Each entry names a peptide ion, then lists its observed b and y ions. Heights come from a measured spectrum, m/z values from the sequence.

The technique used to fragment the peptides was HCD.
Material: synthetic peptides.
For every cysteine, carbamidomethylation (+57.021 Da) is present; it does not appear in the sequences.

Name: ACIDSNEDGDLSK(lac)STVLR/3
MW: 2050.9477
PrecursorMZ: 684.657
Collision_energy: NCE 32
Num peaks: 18
175.119 71 y1
288.203 32 y2
387.271 16 y3
388.237 19 y6^2
431.753 25 y7^2
460.186 1 b4
488.319 54 y4
575.351 100 y5
696.354 3 y12^2
775.467 73 y6
854.405 4 y15^2
862.499 89 y7
962.352 6 b9
975.583 28 y8
990.963 1 y17^2
1090.610 4 y9
1147.632 16 y10
1262.659 9 y11

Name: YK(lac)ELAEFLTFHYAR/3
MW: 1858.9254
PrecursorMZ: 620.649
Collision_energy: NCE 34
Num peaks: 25
175.119 60 y1
246.156 10 y2
273.643 12 y4^2
347.177 5 y5^2
364.187 43 b2
397.701 11 y6^2
409.219 19 y3
454.243 6 y7^2
493.229 32 b3
527.777 12 y8^2
546.278 44 y4
592.298 8 y9^2
627.817 9 y10^2
677.350 11 b5
684.359 9 y11^2
693.347 43 y5
748.880 4 y12^2
794.394 100 y6
806.393 7 b6
907.478 44 y7
953.461 6 b7
1054.547 47 y8
1183.589 26 y9
1254.627 32 y10
1367.711 8 y11

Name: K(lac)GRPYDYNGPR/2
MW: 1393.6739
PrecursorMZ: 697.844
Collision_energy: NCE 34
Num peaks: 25
175.119 10 y1
258.145 9 b2
272.172 7 y2
329.193 7 y3
395.198 2 b6^2
414.246 32 b3
443.236 5 y4
476.730 1 b7^2
491.225 4 y8^2
511.299 1 b4
533.751 1 b8^2
562.262 2 b9^2
569.275 3 y9^2
597.786 1 y10^2
606.299 94 y5
610.788 1 b10^2
674.362 5 b5
721.326 10 y6
789.389 100 b6
884.390 6 y7
952.452 11 b7
981.442 94 y8
1066.495 22 b8
1123.517 19 b9
1220.569 8 b10

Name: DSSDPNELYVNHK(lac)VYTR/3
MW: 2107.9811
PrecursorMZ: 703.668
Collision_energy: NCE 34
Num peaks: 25
175.119 36 y1
203.066 74 b2
276.167 13 y2
290.098 8 b3
405.125 12 b4
438.240 11 y6^2
439.230 42 y3
495.262 15 y7^2
538.298 32 y4
544.796 13 y8^2
626.328 37 y9^2
682.870 34 y10^2
738.414 39 y5
747.391 22 y11^2
804.412 31 y12^2
852.939 100 y13^2
875.473 36 y6
910.452 7 y14^2
953.968 10 y15^2
989.516 87 y7
1088.585 78 y8
1251.648 78 y9
1364.732 31 y10
1493.775 15 y11
1607.818 5 y12

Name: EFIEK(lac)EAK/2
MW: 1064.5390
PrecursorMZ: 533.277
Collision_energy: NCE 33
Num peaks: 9
147.113 32 y1
218.150 26 y2
277.118 21 b2
347.193 16 y3
395.221 8 y6^2
547.309 56 y4
676.351 100 y5
789.435 65 y6
936.504 4 y7